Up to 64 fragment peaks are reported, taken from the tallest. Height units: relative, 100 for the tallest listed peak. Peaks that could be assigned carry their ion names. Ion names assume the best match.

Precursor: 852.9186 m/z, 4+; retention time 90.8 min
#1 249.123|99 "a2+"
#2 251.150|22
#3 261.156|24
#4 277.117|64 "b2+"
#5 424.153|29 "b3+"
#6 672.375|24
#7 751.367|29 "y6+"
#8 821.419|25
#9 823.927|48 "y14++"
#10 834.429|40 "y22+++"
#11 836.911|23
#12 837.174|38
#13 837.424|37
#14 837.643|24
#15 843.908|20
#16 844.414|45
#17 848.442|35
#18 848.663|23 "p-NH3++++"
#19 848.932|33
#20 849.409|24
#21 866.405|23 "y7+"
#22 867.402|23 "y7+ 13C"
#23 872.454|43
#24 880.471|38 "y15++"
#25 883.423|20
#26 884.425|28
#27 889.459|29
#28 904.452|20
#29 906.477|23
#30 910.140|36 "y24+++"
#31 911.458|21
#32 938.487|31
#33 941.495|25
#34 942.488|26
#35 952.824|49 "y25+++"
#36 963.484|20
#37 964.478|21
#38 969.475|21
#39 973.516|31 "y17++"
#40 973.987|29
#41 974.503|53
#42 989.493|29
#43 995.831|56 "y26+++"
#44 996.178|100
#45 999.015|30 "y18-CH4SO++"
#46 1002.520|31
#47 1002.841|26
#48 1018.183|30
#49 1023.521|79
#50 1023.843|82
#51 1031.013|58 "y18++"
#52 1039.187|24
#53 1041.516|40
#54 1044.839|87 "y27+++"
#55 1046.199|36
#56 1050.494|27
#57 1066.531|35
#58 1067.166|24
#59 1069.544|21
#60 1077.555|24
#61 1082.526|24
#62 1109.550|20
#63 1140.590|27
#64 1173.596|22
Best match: FEM[+15.9949]EQNLRQGVDADINGLRQVLDNLTM[+15.9949]EK
How sure: fairly confident, 90%
Elemental formula: C142H234N42O51S2
Precursor error: +0.1 ppm
Explained intensity: 34%
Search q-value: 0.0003
Residues whose order the peaks leave open: F1-E2, N6-L7, R8-V11, A13-D14, N16-L22, N24-K29

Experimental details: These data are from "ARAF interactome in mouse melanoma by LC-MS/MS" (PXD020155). Species sampled: Mus musculus. Conditions of this sample: strain: NRAS-mutated mouse melanoma cells; material: cultured melanoma cells; medium: HAM F-12 with 10% fetal bovine serum; extract: anti-ARAF immunoprecipitation, on-bead tryptic digest. The proteins underwent trypsin digestion. Fragmentation by HCD; spectra measured on Q Exactive HF-X.